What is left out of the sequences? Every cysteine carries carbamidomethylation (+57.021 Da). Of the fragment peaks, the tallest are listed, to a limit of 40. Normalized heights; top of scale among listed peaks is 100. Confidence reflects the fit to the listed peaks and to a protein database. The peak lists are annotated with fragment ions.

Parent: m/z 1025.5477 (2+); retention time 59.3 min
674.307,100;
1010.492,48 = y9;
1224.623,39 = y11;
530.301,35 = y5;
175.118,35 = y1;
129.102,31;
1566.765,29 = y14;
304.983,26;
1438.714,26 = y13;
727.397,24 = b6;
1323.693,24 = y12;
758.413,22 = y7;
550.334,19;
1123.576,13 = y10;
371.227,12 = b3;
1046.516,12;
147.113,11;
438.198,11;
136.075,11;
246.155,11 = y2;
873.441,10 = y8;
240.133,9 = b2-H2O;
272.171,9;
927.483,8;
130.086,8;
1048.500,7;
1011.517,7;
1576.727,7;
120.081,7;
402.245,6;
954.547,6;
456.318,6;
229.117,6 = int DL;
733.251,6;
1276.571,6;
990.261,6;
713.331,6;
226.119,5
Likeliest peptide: KEIIQDVTLHDLDVANAR
Probability: 99%
Calculated mass: 2049.0855 Da; Explained intensity: 52%; Cleavages seen: 12 of 17; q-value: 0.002; Protein match: RuvB-like 1 (Ruvbl1, P60122); Residues: 232-249; Protein's organism: Mus musculus; Neutral mass: 2049.081 Da; Residues whose order the peaks leave open: K1-I3, L12-D13, V14-N16

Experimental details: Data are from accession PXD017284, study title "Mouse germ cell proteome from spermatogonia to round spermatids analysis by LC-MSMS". The sample was taken from Mus musculus. Sample conditions: material: male germ cells; fraction: fraction 1. The proteins underwent trypsin digestion. MS instrument: Q Exactive HF | fragmentation: HCD.